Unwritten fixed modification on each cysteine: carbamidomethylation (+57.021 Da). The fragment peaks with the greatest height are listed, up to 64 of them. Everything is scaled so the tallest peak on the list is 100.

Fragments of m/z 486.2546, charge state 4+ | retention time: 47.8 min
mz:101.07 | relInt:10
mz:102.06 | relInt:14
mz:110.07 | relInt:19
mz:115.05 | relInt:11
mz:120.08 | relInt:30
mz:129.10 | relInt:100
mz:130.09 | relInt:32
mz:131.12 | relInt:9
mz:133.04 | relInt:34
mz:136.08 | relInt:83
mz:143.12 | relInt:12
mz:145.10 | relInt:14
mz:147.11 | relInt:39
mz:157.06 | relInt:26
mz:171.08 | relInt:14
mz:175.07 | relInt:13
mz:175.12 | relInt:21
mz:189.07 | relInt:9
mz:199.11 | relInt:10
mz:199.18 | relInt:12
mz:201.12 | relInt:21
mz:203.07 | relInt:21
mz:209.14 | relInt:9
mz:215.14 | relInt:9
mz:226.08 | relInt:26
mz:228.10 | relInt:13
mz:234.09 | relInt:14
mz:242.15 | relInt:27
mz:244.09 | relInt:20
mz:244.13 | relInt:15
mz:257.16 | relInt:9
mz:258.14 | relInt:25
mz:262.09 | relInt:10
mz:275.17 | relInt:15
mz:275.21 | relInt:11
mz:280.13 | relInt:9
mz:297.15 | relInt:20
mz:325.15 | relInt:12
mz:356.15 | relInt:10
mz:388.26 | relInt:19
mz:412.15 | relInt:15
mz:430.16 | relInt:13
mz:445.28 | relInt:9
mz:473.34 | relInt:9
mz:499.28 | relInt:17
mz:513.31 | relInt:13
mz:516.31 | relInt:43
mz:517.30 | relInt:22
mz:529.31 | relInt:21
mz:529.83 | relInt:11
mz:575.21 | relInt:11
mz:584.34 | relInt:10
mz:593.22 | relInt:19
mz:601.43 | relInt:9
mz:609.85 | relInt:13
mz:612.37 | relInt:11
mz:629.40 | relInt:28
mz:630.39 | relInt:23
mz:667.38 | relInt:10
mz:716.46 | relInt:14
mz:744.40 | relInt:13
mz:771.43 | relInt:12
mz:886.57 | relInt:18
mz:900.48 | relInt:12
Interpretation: SDSGTYICTAGIDKVVKK - 99%
Calculated monoisotopic mass: 1940.9877 Da; Matched intensity: 39%; Bond coverage: 9 of 17; Organism: Homo sapiens; Observed mass: 1940.989 Da; Residues whose order the peaks leave open: S1-D2, S3-I7, T9-A10, G11-I12
Peak identities: 129.10 y1-H2O; 130.09 y1-NH3; 133.04 immonium C(cam); 136.08 immonium Y; 147.11 y1; 175.07 a2; 203.07 b2; 242.15 internal-AGI; 275.21 y2; 430.16 b5-H2O; 473.34 y4; 529.83 y10 2+; 593.22 b6-H2O; 601.43 y5; 609.85 y11 2+; 716.46 y6; 886.57 y8

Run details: This one is from Homo sapiens. The sample: strain: HUVEC (primary human umbilical vein endothelial cells); material: endothelial cells; treatment: interleukin 1-beta; extract: cytoplasmic fraction; method: Q Exactive, data-dependent acquisition, label-free. Cleaved with trypsin. Tandem mass spectra were obtained by HCD.